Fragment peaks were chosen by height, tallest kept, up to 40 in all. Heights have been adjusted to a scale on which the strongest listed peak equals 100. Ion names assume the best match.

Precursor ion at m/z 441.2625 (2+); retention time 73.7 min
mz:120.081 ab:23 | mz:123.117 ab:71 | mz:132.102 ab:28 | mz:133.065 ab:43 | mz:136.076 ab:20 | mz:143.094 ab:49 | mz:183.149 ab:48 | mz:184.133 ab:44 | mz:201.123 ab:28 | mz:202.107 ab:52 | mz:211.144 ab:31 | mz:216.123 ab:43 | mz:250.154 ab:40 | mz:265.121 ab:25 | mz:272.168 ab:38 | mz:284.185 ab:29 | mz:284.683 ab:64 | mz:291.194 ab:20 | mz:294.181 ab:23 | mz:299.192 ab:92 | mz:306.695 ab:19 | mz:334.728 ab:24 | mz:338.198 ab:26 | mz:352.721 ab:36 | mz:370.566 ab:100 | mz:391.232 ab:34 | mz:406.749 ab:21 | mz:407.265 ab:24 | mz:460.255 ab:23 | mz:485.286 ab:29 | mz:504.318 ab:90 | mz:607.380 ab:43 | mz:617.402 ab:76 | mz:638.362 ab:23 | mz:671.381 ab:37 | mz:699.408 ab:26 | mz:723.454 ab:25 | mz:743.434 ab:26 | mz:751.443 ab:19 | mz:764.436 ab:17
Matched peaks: [(183.149, "a2"), (201.123, "y2-CH4SO"), (211.144, "b2"), (265.121, "y2"), (294.181, "internal-PPV"), (391.232, "internal-PPPV"), (407.265, "internal-PPVI"), (504.318, "b5"), (607.380, "y6-CH4SO"), (617.402, "b6"), (671.381, "y6"), (764.436, "b7")]
Possible sequences: {"IPPPVIM[+15.9949]V": "98%"}
Mods: oxidation on M7 | Chemical formula: C42H72N8O10S | Share of listed intensity explained: 31% | Source protein: ATP-binding cassette sub-family F member 2 (ABCF2, Q9UG63) | Location: 391-398

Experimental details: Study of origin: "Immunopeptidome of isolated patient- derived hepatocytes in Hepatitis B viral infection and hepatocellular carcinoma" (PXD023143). The analysed material came from Homo sapiens. The study maps HLA class I peptides presented by primary hepatocytes isolated from liver tissue of patients with HBV infection and/or hepatocellular carcinoma, to find HBV-derived and tumour-associated antigen peptides for immunotherapy. Hepatocytes from tumour-free and tumour tissues were isolated without perfusion, HLA-I complexes were immunoprecipitated, and the eluted peptides were identified by LC-MS/MS. Recorded for this sample: extract: HLA-I bound peptides (immunoprecipitation). No enzymatic digestion preceded the measurement of these peptides. Recorded with HCD fragmentation (instrument: Orbitrap Fusion Lumos).